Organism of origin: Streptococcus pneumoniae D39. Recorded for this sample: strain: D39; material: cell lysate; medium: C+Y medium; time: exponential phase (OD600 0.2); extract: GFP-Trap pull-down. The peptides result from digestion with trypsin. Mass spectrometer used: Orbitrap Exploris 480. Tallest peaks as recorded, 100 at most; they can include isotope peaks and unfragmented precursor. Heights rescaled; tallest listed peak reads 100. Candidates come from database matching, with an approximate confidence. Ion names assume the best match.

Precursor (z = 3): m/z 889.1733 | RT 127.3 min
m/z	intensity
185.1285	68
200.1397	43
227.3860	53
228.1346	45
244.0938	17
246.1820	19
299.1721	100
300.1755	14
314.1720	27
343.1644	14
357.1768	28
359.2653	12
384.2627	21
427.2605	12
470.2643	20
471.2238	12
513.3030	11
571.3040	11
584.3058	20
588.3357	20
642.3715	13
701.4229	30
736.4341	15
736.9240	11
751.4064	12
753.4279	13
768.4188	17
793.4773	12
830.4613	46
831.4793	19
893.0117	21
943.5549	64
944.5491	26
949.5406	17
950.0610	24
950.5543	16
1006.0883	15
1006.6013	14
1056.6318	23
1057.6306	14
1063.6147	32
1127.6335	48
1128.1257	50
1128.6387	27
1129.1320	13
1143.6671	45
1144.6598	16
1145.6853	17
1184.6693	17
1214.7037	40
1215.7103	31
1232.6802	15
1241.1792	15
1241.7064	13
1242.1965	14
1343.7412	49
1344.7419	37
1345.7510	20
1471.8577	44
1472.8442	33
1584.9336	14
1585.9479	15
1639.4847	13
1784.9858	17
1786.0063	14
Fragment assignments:
ion	m/z
y2 +VK	246.18
y3 +L	359.27
y5 +ND	588.34
y6 +L	701.42
y7 +E	830.46
y8 +L	943.55
y9 +I	1056.63
y10 +S	1143.67
y11 +A	1214.70
y12 +E	1343.74
y13 +K	1471.86
y13++	736.43
y14 +I	1584.93
y16 +AE	1784.99
y16++	893.01
y17++ +I	949.54
y18++ +I	1006.09
y20++ +EN	1127.63
y22++ +NI	1241.18
b2 +AL	185.13
b3 +N	299.17
b7	768.42
y5-NH3	571.30
y22-NH3++	1232.68
b7-NH3	751.41
b14-NH3++	753.43
internal-LN-CO	200.14
internal-LN	228.13
internal-EN	244.09
internal-IAE	314.17
internal-LND	343.16
internal-NIE	357.18
internal-LNIE	470.26
internal-NIEN	471.22
b3 isotope	300.18
y9 isotope	1057.63
y20++ isotope	1128.13
y11 isotope	1215.71
y12 isotope	1344.74
y12 2nd isotope	1345.75
y14 isotope	1585.95
Peptide: ALNIENIIAEIKEASILELNDLVK
Assignment confidence: 0.99
Mods: none; Chemical formula: C119H205N29O39; Calculated mass: 2664.4949 Da; Precursor error: +1.2 ppm; Intensity explained: 72%; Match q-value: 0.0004; Protein: Large ribosomal subunit protein bL12 (rplL, Q04JZ4); Species: Streptococcus pneumoniae